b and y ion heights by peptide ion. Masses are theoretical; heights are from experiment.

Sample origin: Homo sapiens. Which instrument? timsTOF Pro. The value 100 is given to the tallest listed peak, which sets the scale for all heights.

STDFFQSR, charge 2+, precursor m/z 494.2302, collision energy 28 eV
304.114	23	b(3)
390.210	26	y(3)
537.278	36	y(4)
684.346	70	y(5)
799.373	100	y(6)
900.421	28	y(7)

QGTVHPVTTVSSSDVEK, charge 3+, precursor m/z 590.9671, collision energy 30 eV
410.719	82	b(8)++
490.251	48	y(4)
523.262	75	b(5)
577.283	95	y(5)
664.315	41	y(6)
698.839	54	b(14)++
719.383	34	b(7)
751.347	100	y(7)
812.894	86	b(16)++
820.431	64	b(8)
821.918	45	y(16)++
850.415	55	y(8)
921.479	31	b(9)
951.463	31	y(9)
1020.547	79	b(10)
1052.511	26	y(10)
1248.632	34	y(12)

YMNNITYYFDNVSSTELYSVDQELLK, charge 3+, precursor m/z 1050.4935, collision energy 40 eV
523.197	42	b(4)
547.790	50	y(9)++
636.281	41	b(5)
931.509	14	y(8)
1044.013	100	y(18)++
1210.524	43	b(9)

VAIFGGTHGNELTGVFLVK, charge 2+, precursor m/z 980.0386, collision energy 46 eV
246.181	62	y(2)
359.265	100	y(3)
431.265	73	b(4)
506.334	40	y(4)
763.471	57	y(7)
783.415	87	b(8)
840.436	43	b(9)
1083.522	31	b(11)
1119.641	70	y(10)
1176.662	53	y(11)
1196.606	49	b(12)
1600.812	38	b(16)
1675.880	35	y(16)

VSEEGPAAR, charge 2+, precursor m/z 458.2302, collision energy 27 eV
414.246	37	y(4)
471.267	100	y(5)
600.310	64	y(6)
670.304	57	b(7)
729.353	30	y(7)
741.341	60	b(8)
816.385	51	y(8)

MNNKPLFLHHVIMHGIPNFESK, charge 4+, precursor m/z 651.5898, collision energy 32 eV
361.179	52	y(6)++
616.821	60	b(10)++
624.299	99	y(5)
666.356	82	b(11)++
686.358	75	y(12)++
698.365	55	b(6)
721.352	100	y(6)
754.888	43	y(13)++
788.418	98	b(13)++
823.417	73	y(14)++
834.436	27	y(7)
891.457	43	y(8)
1028.516	28	y(9)
1058.562	69	y(18)++
1095.577	38	b(9)
1159.556	77	y(10)
1232.636	15	b(10)
1272.641	50	y(11)

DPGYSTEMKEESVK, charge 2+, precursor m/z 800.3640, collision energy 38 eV
433.172	83	b(4)
979.477	100	y(8)
1080.524	76	y(9)
1167.556	41	y(10)
1354.547	18	b(12)
1387.641	57	y(12)

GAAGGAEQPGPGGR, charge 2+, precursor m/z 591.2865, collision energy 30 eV
257.124	32	b(4)
314.146	21	b(5)
385.183	23	b(6)
443.236	17	y(5)
514.226	14	b(7)
540.289	100	y(6)
642.284	20	b(8)
668.347	36	y(7)
739.337	8	b(9)
797.390	15	y(8)
868.427	8	y(9)
893.411	14	b(11)
925.449	18	y(10)
982.470	13	y(11)
1053.507	15	y(12)